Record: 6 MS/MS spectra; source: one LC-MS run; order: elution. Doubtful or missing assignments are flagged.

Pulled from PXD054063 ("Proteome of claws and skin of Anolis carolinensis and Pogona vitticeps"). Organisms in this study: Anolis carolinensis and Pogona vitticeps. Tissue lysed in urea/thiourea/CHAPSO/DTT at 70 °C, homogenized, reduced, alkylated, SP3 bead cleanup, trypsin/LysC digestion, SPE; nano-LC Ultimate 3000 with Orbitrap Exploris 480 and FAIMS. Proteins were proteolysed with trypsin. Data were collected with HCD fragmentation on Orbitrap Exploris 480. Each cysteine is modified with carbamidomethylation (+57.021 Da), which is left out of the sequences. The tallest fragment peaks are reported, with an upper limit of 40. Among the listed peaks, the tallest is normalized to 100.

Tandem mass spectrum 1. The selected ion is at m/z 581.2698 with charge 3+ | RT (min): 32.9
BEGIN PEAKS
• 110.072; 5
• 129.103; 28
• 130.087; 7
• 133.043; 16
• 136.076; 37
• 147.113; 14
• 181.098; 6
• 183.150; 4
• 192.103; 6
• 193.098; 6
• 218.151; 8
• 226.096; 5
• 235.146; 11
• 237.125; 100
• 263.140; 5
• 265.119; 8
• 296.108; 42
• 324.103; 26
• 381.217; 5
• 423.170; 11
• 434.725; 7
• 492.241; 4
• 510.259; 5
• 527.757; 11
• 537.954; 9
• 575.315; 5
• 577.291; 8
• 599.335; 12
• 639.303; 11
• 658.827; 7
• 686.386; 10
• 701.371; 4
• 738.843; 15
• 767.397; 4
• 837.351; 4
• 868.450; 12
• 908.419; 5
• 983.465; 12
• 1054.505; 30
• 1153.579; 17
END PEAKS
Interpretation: TYCYVADTKEEYAK via the M+1 peak (0.99)
Peak annotations: y1-H2O+ = 129.103, y1-NH3+ = 130.087, imm(C(cam)) = 133.043, imm(Y) = 136.076, y1+ = 147.113, y2+ = 218.151, internal YV-CO = 235.146, a2+ = 237.125, internal YV = 263.140, b2+ = 265.119, internal YC-CO = 296.108, internal YC = 324.103, y3+ = 381.217, internal CYV = 423.170, y7++ = 434.725, y8++ = 492.241, y4+ = 510.259, y9++ = 527.757, y10++ = 577.291, y5+ = 639.303, y11++ = 658.827, y12++ = 738.843, y6+ = 767.397, y7+ = 868.450, y8+ = 983.465, y9+ = 1054.505, y10+ = 1153.579

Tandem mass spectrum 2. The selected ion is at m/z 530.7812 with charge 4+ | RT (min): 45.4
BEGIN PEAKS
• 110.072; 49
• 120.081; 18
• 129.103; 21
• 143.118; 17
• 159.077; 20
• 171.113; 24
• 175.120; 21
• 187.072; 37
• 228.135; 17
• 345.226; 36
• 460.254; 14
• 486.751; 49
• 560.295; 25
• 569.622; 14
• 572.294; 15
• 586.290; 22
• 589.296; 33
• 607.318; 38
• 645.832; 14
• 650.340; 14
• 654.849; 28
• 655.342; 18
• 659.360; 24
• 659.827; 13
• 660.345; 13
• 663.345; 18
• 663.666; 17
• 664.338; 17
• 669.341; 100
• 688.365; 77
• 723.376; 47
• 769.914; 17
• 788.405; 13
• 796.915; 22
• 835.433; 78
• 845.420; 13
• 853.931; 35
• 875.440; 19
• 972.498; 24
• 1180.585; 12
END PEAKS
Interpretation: IGELNFHKAHHFVEDVAR via the M+1 peak (0.99)
Peak annotations: imm(H) = 110.072, imm(F) = 120.081, a2+ = 143.118, internal GE-CO = 159.077, b2+ = 171.113, y1+ = 175.120, internal GE = 187.072, internal LN = 228.135, y3+ = 345.226, y4+ = 460.254, y8++ = 486.751, y14+++ = 569.622, y5+ = 589.296, y15+++ = 607.318, y11-H2O++ = 645.832, y16+++ = 650.340, y11++ = 654.849, y17+++ = 669.341, y6+ = 688.365, y12++ = 723.376, y13-NH3++ = 788.405, y13++ = 796.915, y7+ = 835.433, y14-NH3++ = 845.420, y14++ = 853.931, y8+ = 972.498, y10+ = 1180.585

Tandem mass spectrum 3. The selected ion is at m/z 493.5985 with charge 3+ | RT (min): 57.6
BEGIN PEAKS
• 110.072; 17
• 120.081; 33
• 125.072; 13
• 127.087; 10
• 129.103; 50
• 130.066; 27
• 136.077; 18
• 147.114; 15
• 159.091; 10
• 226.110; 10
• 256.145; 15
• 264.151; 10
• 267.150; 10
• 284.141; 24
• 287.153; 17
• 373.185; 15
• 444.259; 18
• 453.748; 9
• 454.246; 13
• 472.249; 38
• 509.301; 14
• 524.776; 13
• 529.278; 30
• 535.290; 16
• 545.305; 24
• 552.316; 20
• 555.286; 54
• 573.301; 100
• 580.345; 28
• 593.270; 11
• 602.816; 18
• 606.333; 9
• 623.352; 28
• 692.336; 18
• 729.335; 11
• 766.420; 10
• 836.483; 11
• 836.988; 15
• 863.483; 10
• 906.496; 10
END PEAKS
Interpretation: RESVTPWASFK[+43.0058]K (0.90)
Peak annotations: imm(F) = 120.081, y1-H2O+ = 129.103, y1+ = 147.114, imm(W) = 159.091, internal PW-CO = 256.145, internal PW = 284.141, b5++ = 287.153, b3+ = 373.185, a4+ = 444.259, y7++ = 453.748, b4-H2O+ = 454.246, b4+ = 472.249, y4-NH3+ = 535.290, a5+ = 545.305, y4+ = 552.316, b5-H2O+ = 555.286, b5+ = 573.301, y5-NH3+ = 606.333, y5+ = 623.352, y7+ = 906.496

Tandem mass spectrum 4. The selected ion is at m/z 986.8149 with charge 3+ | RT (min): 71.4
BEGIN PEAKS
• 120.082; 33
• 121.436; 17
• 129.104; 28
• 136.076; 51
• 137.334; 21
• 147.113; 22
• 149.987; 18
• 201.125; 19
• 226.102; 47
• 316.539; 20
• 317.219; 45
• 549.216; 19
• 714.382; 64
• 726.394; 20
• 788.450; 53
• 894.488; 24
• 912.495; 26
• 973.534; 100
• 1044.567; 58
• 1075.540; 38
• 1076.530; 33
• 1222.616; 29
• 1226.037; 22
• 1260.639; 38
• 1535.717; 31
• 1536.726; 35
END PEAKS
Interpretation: TGLKANEPTYFTVDCSEAGQGDVSIGIK via the M+1 peak (0.90)
Peak annotations: imm(F) = 120.082, y1-H2O+ = 129.104, imm(Y) = 136.076, y1+ = 147.113, internal TV = 201.125, y3+ = 317.219, b7+ = 714.382, y8+ = 788.450, b9+ = 912.495, y10+ = 973.534, y11+ = 1044.567, b10+ = 1075.540, b11+ = 1222.616, y13+ = 1260.639, y15+ = 1535.717, y15+ iso1 = 1536.726

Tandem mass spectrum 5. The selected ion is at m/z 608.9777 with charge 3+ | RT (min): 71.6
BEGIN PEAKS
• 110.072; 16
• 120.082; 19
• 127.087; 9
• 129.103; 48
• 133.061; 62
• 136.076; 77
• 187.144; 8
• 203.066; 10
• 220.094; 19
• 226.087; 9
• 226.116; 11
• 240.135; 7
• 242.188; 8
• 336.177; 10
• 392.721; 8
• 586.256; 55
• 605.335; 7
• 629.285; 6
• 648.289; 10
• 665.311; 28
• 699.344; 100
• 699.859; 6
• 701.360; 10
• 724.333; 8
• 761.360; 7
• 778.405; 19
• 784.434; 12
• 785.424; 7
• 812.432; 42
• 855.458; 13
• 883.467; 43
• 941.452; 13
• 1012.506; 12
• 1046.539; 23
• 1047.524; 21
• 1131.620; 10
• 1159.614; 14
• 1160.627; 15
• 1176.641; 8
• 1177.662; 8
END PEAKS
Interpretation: NERADLIAYLKESTSN via the M+1 peak (0.99)
Peak annotations: y1+ = 133.061, imm(Y) = 136.076, y2-NH3+ = 203.066, y2+ = 220.094, internal LK = 242.188, b5+ = 586.256, y6-NH3+ = 648.289, y6+ = 665.311, b6+ = 699.344, y7-NH3+ = 761.360, y7+ = 778.405, a7+ = 784.434, b7+ = 812.432, b8+ = 883.467, y8+ = 941.452, y9+ = 1012.506, b9+ = 1046.539, a10+ = 1131.620, b10+ = 1159.614, b10+ iso1 = 1160.627

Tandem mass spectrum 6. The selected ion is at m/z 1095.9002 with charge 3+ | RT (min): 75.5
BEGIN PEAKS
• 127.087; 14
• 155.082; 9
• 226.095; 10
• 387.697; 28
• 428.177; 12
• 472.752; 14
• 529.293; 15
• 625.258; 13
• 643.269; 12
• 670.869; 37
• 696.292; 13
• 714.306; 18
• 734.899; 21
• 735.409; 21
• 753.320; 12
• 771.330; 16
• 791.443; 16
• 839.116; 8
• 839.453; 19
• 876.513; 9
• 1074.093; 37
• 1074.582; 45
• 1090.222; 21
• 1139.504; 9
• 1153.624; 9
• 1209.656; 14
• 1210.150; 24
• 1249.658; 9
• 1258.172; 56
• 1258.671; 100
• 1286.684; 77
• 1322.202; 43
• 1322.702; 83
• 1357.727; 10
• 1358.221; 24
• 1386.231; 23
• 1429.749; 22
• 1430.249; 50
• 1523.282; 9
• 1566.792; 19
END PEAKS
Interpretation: GPSGESGAAGPP[+15.9949]GTP[+15.9949]GPQGILGAP[+15.9949]GILGLP[+15.9949]GSRGER (0.30); alternatively GPSGESGAAGPP[+15.9949]GTP[+15.9949]GPQGLLGAP[+15.9949]GILGLP[+15.9949]GSRGER (0.05)
Peak annotations, taking the likeliest candidate: a2+ = 127.087, b2+ = 155.082, y7++ = 387.697, b5+ = 428.177, y9++ = 472.752, y10++ = 529.293, b8-H2O+ = 625.258, b8+ = 643.269, y13++ = 670.869, b9-H2O+ = 696.292, b9+ = 714.306, y15++ = 734.899, b10-H2O+ = 753.320, b10+ = 771.330, y16++ = 791.443, y22++ = 1074.093, precursor-NH3+++ = 1090.222, b14+ = 1139.504, y25++ = 1209.656, y25++ iso1 = 1210.150, y26-NH3++ = 1249.658, y26++ = 1258.172, y26++ iso1 = 1258.671, y27++ = 1286.684, y28++ = 1322.202, y28++ iso1 = 1322.702, y29++ = 1357.727, y29++ iso1 = 1358.221, y30++ = 1386.231, y31++ = 1429.749, y31++ iso1 = 1430.249